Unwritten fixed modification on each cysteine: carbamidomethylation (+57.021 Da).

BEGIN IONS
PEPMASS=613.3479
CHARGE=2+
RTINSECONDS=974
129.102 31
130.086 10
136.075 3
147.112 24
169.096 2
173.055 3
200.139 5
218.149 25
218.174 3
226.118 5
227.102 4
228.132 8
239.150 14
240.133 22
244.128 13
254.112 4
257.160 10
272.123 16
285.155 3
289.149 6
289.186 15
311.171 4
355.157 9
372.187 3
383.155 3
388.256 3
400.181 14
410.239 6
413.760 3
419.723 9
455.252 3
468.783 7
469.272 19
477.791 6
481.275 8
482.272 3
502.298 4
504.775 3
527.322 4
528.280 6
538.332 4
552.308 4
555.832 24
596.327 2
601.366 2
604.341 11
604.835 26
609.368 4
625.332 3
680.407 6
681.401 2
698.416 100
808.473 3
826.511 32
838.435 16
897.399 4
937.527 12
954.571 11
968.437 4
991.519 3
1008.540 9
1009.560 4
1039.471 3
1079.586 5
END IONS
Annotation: 698.42 -> y7 | 826.51 -> y8 | 129.10 -> y1-H2O | 604.84 -> precursor-NH3++ | 218.15 -> y2 | 147.11 -> y1 | 555.83 -> y11++ | 469.27 -> y9-NH3++ | 272.12 -> b3 | 838.44 -> b8 | 289.19 -> y3 | 400.18 -> b4 | 244.13 -> a3 | 604.34 -> precursor-H2O++ | 954.57 -> y9 | 130.09 -> y1-NH3 | 257.16 -> internal-QK | 1008.54 -> b10 | 419.72 -> b8++ | 228.13 -> internal-VQ | 481.28 -> internal-PVNVA | 410.24 -> internal-PVNV | 477.79 -> y9++ | 528.28 -> b5 | 200.14 -> y2-H2O | 1079.59 -> b11 | 502.30 -> y5 | 527.32 -> y10++ | 311.17 -> internal-PVN | 254.11 -> b3-H2O | 372.19 -> a4 | 285.16 -> internal-GVQ | 504.78 -> b10++ | 991.52 -> b10-NH3 | 413.76 -> y8++ | 388.26 -> y4 | 625.33 -> b6 | 173.06 -> b2 | 383.16 -> b4-NH3 | 601.37 -> y6
Sequence: N[Deamidated]GVQKPVNVAAK
Conf.: confident
Chemical formula: C53H92N16O17
Calculated monoisotopic mass: 1224.6826 Da
Mass error: -1.1 ppm
Intensity explained: 79%
Bond coverage: 11 of 11
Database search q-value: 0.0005
Source protein: Nucleolar protein dao-5 (dao-5, Q9XVS4)
Protein positions: 94-105
Organism: Caenorhabditis elegans
Stretches of unproven order: none

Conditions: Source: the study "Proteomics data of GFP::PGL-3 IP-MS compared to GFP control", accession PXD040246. The specimen is from Caenorhabditis elegans. Conditions of this sample: material: embryos; treatment: heat stress (26 °C); extract: GFP-Trap immunoprecipitation. For digestion, trypsin was used. Which instrument and fragmentation? Orbitrap Exploris 480 and HCD.